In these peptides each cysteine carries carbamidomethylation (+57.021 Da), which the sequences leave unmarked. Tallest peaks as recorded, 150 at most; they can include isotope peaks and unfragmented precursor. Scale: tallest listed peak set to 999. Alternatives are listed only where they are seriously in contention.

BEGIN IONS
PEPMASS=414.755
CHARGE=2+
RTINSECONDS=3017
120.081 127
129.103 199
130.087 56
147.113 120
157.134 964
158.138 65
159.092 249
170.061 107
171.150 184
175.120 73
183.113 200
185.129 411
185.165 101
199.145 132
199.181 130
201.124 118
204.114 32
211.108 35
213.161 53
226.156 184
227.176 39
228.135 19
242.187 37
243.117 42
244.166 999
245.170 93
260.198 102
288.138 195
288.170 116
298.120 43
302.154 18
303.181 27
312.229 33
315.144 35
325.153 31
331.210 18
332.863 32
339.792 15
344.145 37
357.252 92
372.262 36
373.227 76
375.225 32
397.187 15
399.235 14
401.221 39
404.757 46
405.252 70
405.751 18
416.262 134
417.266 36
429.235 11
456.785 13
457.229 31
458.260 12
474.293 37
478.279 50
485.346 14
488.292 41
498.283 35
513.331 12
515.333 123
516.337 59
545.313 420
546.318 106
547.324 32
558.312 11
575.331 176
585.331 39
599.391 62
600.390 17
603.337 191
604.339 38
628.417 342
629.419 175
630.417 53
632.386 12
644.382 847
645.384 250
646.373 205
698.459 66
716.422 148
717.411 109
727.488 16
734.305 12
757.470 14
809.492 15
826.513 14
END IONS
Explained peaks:
mz,ion
129.103,y1-H2O
130.087,y1-NH3
147.113,y1
157.134,a2
158.138,a2+i
185.129,b2
185.165,int(IV-CO)
213.161,int(IV)
226.156,y2-H2O
244.166,y2
245.170,y2+i
288.138,int(VGM)
302.154,int(GML)
357.252,y3
401.221,int(IVGM)
488.292,y4
545.313,y5
546.318,y5+i
547.324,y5+2i
644.382,y6
645.384,y6+i
757.470,y7
Shortlist:
#1 AIVGMLPK - very high, 99%
Mods: none
Explained intensity: 54%
Bonds covered: 7 of 7
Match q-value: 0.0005
Probable co-eluting peptide: VVLVLAGR (2+, m/z 413.78): y1 175.120, b2 199.145, y3 303.181, b3 312.229, y4 416.262, y5 515.333, y6 628.417, y7 727.488

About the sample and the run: Proteins were proteolysed with trypsin. Data were collected with HCD fragmentation on Q Exactive.